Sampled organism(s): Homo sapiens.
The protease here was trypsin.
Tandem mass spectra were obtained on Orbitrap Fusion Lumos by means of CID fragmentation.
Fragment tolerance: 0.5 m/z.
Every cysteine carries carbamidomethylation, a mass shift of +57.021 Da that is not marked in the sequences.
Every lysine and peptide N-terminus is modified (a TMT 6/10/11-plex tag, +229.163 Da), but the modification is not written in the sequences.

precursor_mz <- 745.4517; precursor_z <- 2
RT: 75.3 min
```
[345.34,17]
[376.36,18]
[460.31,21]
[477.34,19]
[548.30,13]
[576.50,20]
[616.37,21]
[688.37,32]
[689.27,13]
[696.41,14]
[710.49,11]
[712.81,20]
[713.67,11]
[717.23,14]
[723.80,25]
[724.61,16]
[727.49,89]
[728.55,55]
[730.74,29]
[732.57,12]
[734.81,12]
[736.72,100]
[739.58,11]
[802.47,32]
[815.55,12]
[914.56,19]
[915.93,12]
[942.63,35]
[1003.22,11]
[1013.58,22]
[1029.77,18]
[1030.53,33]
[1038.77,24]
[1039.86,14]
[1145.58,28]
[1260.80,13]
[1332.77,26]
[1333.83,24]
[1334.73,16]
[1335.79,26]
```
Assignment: SGSSPLGVVTK 0.99
Explained intensity: 32%
Backbone bonds with an ion: 7 of 10
From protein: Zinc finger protein 516 (ZNF516, Q92618)
Neutral mass: 1488.889 Da
Order not shown by the fragments: S1-S3, P5-L6
Labelled peaks: 376.36 (y_1), 460.31 (y_2-NH3), 477.34 (y_2), 548.30 (b_4), 576.50 (y_3), 732.57 (y_5), 736.72 (precursor-H2O²⁺), 815.55 (b_7), 914.56 (b_8), 942.63 (y_7), 1013.58 (b_9), 1029.77 (y_8)